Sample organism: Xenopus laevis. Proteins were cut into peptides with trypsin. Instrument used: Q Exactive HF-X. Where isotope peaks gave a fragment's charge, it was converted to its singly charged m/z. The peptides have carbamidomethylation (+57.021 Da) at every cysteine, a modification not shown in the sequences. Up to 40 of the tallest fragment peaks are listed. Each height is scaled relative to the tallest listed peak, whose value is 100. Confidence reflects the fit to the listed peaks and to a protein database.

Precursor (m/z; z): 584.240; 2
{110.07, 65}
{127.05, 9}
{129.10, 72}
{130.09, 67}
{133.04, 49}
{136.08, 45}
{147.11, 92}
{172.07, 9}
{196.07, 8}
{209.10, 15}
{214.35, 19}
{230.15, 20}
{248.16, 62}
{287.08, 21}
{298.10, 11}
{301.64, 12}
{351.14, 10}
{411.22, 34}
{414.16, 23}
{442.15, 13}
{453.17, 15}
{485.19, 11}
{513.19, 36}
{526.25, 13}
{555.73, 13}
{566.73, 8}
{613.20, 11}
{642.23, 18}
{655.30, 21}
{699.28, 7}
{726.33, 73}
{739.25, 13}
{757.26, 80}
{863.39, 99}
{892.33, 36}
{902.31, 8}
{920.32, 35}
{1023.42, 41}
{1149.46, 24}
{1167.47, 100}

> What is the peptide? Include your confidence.
#1 GSCHAEDYTK - very high, 99%

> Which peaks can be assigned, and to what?
147.11,y1
248.16,y2
411.22,y3
526.25,y4
655.30,y5
726.33,y6
863.39,y7
1023.42,y8
555.73,y9²⁺
442.15,b4
513.19,b5
642.23,b6
757.26,b7
920.32,b8
129.10,y1-H2O
130.09,y1-NH3
230.15,y2-H2O
127.05,b2-H2O
287.08,b3-H2O
739.25,b7-H2O
902.31,b8-H2O
414.16,a4
485.19,a5
892.33,a8
1167.47,p
209.10,int(HA)
298.10,int(CH)
453.17,int(HAED)
110.07,H immonium
133.04,C(cam) immonium
136.08,Y immonium